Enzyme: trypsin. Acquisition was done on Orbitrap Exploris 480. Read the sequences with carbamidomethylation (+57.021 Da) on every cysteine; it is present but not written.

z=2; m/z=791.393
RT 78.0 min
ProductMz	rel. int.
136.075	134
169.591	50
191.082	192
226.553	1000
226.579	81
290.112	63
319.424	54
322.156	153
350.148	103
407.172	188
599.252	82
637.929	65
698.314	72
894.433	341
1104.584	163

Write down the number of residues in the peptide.
The peptide has 13 residues.

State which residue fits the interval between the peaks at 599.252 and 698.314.
gap=99.062; residue=valine (V); residue mass=99.068

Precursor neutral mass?
Applying (m/z − 1.00728) × 2 yields 1580.771 Da.

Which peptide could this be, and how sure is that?
YWGAPIPVVYCEK [0.99]

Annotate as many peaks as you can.
599.252 y4 | 698.314 y5 +V | 894.433 y7 +PV | 1104.584 y9 +PI | 350.148 b2 +YW | 407.172 b3 +G | 322.156 a2 | 136.075 imm. Y

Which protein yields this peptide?
Leucine--tRNA ligase (leuS, A0A1M7RUM5), residues 427 to 439.

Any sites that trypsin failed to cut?
None present.